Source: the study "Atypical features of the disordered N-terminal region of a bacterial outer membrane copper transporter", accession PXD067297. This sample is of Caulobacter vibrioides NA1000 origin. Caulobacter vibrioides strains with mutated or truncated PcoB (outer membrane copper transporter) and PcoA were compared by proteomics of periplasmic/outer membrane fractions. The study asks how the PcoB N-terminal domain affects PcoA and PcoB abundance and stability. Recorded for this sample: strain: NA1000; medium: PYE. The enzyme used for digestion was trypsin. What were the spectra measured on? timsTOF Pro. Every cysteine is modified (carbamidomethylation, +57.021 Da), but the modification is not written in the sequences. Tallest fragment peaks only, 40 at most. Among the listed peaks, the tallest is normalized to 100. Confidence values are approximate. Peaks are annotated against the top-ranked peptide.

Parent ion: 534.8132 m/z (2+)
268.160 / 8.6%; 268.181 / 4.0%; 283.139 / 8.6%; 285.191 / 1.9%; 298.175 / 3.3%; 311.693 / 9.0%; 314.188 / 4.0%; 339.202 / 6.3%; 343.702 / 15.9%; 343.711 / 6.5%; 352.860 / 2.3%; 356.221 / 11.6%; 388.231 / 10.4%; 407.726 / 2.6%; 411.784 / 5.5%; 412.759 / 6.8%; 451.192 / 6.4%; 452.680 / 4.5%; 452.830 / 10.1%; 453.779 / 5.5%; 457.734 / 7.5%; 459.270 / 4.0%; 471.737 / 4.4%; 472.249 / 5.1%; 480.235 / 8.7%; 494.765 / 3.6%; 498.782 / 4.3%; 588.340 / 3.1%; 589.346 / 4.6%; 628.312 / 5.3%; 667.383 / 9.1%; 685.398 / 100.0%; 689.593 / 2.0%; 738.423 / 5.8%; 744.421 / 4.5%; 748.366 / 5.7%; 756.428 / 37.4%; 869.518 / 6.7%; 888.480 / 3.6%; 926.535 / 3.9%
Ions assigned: 298.175 [int. PTV] | 339.202 [int. GLAP] | 388.231 [y4] | 588.340 [y6] | 667.383 [y7-H2O] | 685.398 [y7] | 738.423 [y8-H2O] | 756.428 [y8] | 869.518 [y9] | 926.535 [y10]
Leading candidate: AAGLAPTVAAAR
Match probability: 99%
Modified residues: none; Formula: C46H81N15O14; Explained intensity: 51%; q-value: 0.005; Source protein: 1-deoxy-D-xylulose 5-phosphate reductoisomerase (dxr, B8GWR7); Precursor neutral mass: 1067.612 Da; Cleavage: one end was not made by the enzyme; Order not fixed by the main ion series: T7-V8, A9-R12